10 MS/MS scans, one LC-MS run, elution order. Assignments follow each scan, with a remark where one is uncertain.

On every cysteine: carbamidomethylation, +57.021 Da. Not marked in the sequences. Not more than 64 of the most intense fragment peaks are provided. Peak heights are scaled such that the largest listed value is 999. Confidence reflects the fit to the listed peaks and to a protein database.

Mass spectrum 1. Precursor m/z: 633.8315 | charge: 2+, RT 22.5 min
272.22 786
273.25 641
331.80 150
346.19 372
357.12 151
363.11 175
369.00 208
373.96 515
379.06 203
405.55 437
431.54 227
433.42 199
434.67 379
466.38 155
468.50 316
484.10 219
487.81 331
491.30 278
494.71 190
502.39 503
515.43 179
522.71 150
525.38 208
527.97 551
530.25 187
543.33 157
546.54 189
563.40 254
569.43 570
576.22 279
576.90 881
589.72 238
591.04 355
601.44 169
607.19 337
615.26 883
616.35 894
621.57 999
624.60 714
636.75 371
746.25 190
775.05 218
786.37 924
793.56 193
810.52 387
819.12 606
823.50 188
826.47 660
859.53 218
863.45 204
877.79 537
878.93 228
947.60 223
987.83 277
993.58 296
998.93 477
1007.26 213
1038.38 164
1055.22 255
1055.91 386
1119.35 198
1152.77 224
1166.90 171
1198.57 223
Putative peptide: unidentified

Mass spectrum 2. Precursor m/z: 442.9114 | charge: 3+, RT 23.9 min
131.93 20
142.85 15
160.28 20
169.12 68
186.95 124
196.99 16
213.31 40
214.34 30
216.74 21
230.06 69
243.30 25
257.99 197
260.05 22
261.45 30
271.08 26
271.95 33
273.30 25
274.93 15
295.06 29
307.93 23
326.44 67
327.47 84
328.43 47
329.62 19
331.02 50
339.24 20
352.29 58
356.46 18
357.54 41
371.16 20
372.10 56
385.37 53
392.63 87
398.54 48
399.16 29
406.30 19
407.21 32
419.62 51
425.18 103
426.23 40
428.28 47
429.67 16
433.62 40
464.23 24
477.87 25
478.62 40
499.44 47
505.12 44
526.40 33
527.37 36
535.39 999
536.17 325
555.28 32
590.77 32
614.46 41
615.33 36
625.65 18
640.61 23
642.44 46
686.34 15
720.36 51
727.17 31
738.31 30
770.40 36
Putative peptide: no reliable match

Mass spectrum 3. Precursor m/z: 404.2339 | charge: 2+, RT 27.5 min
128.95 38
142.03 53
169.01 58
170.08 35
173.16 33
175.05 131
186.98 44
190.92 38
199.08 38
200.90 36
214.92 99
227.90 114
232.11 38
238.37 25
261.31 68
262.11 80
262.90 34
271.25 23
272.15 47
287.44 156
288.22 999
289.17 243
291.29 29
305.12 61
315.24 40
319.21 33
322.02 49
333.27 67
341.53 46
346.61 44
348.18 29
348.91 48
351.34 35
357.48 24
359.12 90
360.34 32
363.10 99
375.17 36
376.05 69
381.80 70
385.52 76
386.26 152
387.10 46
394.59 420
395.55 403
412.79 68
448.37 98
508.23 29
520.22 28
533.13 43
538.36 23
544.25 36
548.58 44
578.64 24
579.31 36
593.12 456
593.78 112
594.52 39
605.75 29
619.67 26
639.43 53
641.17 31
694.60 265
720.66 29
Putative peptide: unassigned

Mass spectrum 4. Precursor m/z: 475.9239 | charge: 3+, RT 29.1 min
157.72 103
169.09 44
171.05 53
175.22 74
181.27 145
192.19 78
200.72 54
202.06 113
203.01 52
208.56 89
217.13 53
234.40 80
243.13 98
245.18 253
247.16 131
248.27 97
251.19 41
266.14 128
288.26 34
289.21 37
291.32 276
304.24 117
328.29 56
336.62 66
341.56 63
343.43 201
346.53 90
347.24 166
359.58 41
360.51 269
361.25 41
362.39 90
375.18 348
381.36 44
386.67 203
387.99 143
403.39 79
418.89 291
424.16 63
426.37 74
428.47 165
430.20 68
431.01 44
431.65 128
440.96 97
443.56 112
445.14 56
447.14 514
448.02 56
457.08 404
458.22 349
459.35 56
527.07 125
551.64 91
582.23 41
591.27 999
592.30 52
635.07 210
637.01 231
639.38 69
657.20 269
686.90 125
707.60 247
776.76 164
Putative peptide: no confident match

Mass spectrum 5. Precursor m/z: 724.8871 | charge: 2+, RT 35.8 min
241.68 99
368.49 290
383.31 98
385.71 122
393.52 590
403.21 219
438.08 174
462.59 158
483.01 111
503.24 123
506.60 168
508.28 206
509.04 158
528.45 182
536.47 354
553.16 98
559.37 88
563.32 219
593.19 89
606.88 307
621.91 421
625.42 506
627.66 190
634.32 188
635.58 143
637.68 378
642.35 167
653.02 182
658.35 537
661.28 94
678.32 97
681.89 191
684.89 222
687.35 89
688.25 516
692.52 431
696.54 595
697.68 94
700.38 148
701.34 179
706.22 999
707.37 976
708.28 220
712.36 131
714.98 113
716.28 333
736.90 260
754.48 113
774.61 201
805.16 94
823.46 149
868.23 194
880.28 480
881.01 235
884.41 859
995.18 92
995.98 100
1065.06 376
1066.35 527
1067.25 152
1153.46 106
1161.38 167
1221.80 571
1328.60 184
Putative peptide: no confident match

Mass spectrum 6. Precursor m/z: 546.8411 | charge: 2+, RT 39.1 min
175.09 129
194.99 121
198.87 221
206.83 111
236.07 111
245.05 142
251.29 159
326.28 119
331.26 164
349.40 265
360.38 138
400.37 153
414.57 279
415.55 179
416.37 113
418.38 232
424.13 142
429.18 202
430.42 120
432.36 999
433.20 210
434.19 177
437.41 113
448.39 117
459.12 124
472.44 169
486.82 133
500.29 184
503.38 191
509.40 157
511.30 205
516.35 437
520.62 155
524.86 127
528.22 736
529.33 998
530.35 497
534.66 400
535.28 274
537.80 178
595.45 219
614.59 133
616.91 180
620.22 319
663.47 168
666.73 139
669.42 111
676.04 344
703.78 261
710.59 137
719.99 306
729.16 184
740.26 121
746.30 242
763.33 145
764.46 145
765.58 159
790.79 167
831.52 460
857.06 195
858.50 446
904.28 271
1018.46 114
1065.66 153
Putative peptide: YSLIIRSLK [0.25]; IYRSSIIIK [0.20]
Another sequence also explains some of the peaks.
Ion assignments (best match):
- b2, 251.29
- y4, 503.38
- parent-H2O^2+, 537.80
- b6, 746.30

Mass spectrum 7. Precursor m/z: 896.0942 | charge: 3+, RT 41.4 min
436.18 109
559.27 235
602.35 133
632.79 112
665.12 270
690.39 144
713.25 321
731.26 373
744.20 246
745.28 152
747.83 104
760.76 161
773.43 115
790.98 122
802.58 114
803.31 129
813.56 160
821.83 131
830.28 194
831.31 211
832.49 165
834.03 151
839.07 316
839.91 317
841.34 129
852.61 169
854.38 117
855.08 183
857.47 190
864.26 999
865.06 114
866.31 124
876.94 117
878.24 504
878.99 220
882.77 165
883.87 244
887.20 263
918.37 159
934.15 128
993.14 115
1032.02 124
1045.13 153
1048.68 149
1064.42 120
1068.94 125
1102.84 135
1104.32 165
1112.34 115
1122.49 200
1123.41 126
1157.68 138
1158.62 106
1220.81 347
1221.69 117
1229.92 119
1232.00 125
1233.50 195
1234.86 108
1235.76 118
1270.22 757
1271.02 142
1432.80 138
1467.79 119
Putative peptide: not identified

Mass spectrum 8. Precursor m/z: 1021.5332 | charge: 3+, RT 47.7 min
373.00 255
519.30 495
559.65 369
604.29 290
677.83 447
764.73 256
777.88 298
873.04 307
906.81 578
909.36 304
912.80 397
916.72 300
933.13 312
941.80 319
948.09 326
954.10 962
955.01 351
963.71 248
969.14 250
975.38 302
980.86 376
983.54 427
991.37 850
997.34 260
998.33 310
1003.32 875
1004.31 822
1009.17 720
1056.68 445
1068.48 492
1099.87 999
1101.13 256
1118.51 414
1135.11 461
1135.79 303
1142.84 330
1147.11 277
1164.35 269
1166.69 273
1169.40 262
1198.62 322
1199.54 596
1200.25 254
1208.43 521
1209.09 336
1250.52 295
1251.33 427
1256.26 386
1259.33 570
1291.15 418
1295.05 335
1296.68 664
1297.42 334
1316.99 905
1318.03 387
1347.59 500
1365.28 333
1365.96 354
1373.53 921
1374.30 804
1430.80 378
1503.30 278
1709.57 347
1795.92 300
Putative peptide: GAQITDIAVLVVAADDGVM(+15.99)PQTVEAINHAK [0.90]
Error: +0.8 ppm | Matched intensity: 14% | Taxon: Acetobacterium wieringae
Ion assignments:
- y11^2+, 604.29
- y17^2+, 906.81
- y18^2+, 941.80
- y19^2+, 991.37
- y22^2+, 1147.11
- y25^2+, 1296.68
- y26^2+, 1347.59
- y29^2+, 1503.30

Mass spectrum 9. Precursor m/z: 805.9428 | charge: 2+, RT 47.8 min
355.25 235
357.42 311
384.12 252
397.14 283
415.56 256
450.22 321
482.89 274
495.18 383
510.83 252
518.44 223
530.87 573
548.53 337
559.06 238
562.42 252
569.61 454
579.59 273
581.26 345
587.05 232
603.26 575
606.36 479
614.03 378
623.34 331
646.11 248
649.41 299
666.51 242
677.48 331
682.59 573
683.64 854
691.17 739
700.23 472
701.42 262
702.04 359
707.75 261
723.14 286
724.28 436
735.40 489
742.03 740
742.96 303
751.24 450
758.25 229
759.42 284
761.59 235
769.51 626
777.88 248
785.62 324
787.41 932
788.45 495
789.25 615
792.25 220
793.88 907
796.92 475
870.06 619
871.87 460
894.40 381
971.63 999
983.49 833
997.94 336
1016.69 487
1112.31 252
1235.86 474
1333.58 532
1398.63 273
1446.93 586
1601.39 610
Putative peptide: LVINSITTSLSGFMK [0.70]
Ion assignments:
- y5, 569.61
- y6, 682.59
- y13^2+, 700.23
- y7, 769.51
- parent-H2O^2+, 796.92
- y9, 971.63
- y13, 1398.63

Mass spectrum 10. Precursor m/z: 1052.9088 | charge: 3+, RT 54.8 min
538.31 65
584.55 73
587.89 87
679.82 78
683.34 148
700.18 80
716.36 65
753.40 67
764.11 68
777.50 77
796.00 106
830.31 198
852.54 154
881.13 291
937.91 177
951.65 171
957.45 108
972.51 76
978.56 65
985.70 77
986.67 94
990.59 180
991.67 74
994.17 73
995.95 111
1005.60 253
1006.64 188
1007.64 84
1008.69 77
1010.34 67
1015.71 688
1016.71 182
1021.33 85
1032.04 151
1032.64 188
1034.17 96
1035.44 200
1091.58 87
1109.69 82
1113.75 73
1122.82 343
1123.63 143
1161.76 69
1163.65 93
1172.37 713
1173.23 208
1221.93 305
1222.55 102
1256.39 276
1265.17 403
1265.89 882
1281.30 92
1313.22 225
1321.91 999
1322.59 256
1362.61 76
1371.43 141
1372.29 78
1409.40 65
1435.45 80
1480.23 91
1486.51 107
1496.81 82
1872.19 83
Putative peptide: GETQVLSVVTLGVLGDVQKLDGLSNEDSKR [0.90]
Error: +11.8 ppm | Matched intensity: 49% | Taxon: Acetobacterium wieringae
Ion assignments:
- y16^3+, 587.89
- y15^2+, 852.54
- y16^2+, 881.13
- y17^2+, 937.91
- y27^3+, 957.45
- y9, 1005.60
- y9 isotope, 1006.64
- y19^2+, 1015.71
- y29^3+, 1034.17
- b11-H2O, 1109.69
- y21-H2O^2+, 1113.75
- y21^2+, 1122.82
- b23^2+, 1161.76
- y22^2+, 1172.37
- y23^2+, 1221.93
- y24-H2O^2+, 1256.39
- y24^2+, 1265.17
- y25^2+, 1321.91
- y26^2+, 1371.43
- y27^2+, 1435.45

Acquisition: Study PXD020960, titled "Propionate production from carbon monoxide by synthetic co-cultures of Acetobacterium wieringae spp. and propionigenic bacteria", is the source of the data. Organisms in this study: Acetobacterium wieringae and Anaerotignum neopropionicum DSM 3847. Cell pellets lysed in SDS buffer with sonication; 60 µg protein run shortly on SDS-PAGE, lane cut into four slices, reduced, alkylated, in-gel trypsin digested, C18 cleanup; nanoLC C18 reversed phase, LTQ-Orbitrap XL positive mode, data-dependent CID MS/MS, label-free quantitation. Digested with trypsin. Fragmentation method: CID. Fragment tolerance: 0.5 m/z.